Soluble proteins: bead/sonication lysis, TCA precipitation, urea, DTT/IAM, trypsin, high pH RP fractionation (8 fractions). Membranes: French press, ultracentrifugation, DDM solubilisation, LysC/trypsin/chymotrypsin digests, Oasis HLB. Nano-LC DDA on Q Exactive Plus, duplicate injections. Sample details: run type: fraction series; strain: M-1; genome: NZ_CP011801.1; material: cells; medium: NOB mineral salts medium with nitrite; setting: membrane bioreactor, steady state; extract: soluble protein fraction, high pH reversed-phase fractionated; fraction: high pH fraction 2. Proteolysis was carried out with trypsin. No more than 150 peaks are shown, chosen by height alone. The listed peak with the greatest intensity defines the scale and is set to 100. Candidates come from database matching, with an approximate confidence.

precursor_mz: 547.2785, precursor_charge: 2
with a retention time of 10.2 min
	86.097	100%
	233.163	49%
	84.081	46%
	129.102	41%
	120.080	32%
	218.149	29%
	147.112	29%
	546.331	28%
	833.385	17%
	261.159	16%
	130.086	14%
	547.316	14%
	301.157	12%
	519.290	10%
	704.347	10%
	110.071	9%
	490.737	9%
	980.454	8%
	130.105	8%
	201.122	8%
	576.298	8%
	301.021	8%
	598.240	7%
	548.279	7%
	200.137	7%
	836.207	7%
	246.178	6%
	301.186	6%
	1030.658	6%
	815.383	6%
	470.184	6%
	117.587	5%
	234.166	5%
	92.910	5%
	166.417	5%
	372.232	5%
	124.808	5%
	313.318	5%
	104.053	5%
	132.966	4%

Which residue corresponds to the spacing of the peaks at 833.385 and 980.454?
For a gap of 147.069, the match is phenylalanine (F), with residue mass 147.068.

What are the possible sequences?
* IFEQDKDAK, 0.99

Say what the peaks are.
K-NH3 immonium at 84.081, L/I immonium at 86.097, F immonium at 120.080, y1-H2O at 129.102, y1-NH3 at 130.086, y1-H2O 13C at 130.105, y1 at 147.112, y2-H2O at 200.137, y2-NH3 at 201.122, y2 at 218.149, a2 at 233.163, a2 13C at 234.166, b2 at 261.159, y8²⁺ at 490.737, y5 at 576.298, y6 at 704.347, y7-H2O at 815.383, y7 at 833.385, y8 at 980.454

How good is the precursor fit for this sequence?
The calculated m/z comes out at 547.2798, for an error of -2.5 ppm.